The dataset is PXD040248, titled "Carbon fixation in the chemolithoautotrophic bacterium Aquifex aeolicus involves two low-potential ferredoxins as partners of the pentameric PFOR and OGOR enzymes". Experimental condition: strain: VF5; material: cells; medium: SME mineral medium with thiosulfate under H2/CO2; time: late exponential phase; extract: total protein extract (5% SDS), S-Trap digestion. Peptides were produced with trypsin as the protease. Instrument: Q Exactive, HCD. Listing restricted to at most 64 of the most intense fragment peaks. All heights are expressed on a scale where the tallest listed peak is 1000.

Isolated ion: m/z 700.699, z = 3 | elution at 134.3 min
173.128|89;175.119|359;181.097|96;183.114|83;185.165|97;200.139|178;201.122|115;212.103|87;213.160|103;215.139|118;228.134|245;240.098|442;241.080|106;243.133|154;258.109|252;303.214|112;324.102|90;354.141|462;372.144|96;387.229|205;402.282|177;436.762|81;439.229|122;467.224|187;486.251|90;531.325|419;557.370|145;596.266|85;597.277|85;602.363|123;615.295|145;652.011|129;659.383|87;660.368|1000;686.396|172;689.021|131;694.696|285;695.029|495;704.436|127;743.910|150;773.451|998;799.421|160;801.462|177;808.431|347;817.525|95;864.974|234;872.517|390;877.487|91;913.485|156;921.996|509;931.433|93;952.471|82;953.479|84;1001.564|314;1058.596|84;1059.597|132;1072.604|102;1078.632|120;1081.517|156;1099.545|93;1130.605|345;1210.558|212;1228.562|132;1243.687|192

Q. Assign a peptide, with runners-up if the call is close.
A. {"EQNLEDKLEEVLEEVKR": "almost certain, 99%"}

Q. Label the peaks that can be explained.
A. 660.368 y5; 773.451 y6; 921.996 y15++; 695.029 precursor-NH3+++; 354.141 b3-H2O; 240.098 b2-H2O; 531.325 y4; 872.517 y7; 175.119 y1; 808.431 y13++; 1130.605 y9; 1001.564 y8; 694.696 precursor-H2O+++; 258.109 b2; 228.134 int. NL; 864.974 y14++; 1210.558 b10-H2O; 387.229 y6++; 1243.687 y10; 467.224 b4-H2O; 200.139 int. NL-CO; 402.282 y3; 686.396 y11++; 799.421 y13-H2O++; 1081.517 b9-H2O; 913.485 y15-NH3++; 243.133 int. LE; 743.910 y12++; 1228.562 b10; 215.139 int. LE-CO; 303.214 y2; 241.080 b2-NH3; 213.160 int. VL; 185.165 int. VL-CO; 596.266 b5-H2O; 953.479 b8-H2O isotope; 952.471 b8-H2O; 436.762 y7++